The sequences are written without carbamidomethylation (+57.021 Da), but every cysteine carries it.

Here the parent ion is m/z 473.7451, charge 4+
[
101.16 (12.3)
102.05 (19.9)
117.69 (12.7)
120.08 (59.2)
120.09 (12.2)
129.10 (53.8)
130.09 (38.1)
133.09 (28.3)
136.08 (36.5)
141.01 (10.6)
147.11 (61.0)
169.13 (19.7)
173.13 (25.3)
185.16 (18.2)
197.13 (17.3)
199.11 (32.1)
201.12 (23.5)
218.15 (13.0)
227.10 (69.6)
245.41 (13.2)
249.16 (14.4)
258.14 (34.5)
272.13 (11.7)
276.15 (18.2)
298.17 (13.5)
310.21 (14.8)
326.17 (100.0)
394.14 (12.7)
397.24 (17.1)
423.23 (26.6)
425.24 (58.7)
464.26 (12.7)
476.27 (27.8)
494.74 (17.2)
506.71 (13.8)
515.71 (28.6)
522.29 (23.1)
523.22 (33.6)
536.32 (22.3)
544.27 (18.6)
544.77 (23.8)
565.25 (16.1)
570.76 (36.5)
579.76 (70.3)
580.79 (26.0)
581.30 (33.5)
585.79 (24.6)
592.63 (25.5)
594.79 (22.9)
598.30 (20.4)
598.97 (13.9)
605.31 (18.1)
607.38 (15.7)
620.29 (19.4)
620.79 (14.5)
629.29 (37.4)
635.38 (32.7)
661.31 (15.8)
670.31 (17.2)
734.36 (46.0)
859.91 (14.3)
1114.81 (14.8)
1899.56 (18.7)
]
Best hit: VPEVPLVLSDTVESIEK and a calcium ion in place of two protons (+37.947 Da), position not fixed by the fragments (90%)
Neutral mass: 1890.951 Da
What each peak is:
[
101.16 (12.3) <?>
102.05 (19.9) <immonium E>
117.69 (12.7) <?>
120.08 (59.2) <?>
120.09 (12.2) <?>
129.10 (53.8) <y1-H2O>
130.09 (38.1) <y1-NH3>
133.09 (28.3) <?>
136.08 (36.5) <?>
141.01 (10.6) <?>
147.11 (61.0) <y1>
169.13 (19.7) <a2>
173.13 (25.3) <internal LS-CO>
185.16 (18.2) <?>
197.13 (17.3) <b2>
199.11 (32.1) <internal PE-CO>
201.12 (23.5) <internal LS>
218.15 (13.0) <?>
227.10 (69.6) <internal PE>
245.41 (13.2) <?>
249.16 (14.4) <?>
258.14 (34.5) <y2-H2O>
272.13 (11.7) <?>
276.15 (18.2) <y2>
298.17 (13.5) <a3>
310.21 (14.8) <internal VPL>
326.17 (100.0) <b3>
394.14 (12.7) <?>
397.24 (17.1) <a4>
423.23 (26.6) <?>
425.24 (58.7) <b4>
464.26 (12.7) <?>
476.27 (27.8) <y4>
494.74 (17.2) <?>
506.71 (13.8) <?>
515.71 (28.6) <?>
522.29 (23.1) <b5>
523.22 (33.6) <y9 2+>
536.32 (22.3) <?>
544.27 (18.6) <?>
544.77 (23.8) <?>
565.25 (16.1) <?>
570.76 (36.5) <y10-H2O 2+>
579.76 (70.3) <y10 2+>
580.79 (26.0) <?>
581.30 (33.5) <?>
585.79 (24.6) <?>
592.63 (25.5) <?>
594.79 (22.9) <?>
598.30 (20.4) <?>
598.97 (13.9) <?>
605.31 (18.1) <y5>
607.38 (15.7) <a6>
620.29 (19.4) <y11-H2O 2+>
620.79 (14.5) <y11-NH3 2+>
629.29 (37.4) <y11 2+>
635.38 (32.7) <b6>
661.31 (15.8) <?>
670.31 (17.2) <?>
734.36 (46.0) <y13 2+>
859.91 (14.3) <?>
1114.81 (14.8) <?>
1899.56 (18.7) <?>
]

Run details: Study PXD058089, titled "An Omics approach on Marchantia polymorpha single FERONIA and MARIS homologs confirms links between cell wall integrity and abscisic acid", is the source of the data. Organism of origin: Marchantia polymorpha. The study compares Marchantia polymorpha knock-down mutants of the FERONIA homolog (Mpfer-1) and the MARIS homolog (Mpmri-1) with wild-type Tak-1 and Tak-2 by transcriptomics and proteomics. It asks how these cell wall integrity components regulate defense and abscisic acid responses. Conditions of this sample: run type: fraction series; material: thallus with rhizoids; pooled conditions: Tak-1, Tak-2, Mpfer-1, Mpmri-1; extract: strong cation exchange fractionation; fraction: SCX fraction 6. The peptides come from proteins digested with trypsin. For these measurements the instrument was Q Exactive Plus and fragmentation was done by HCD.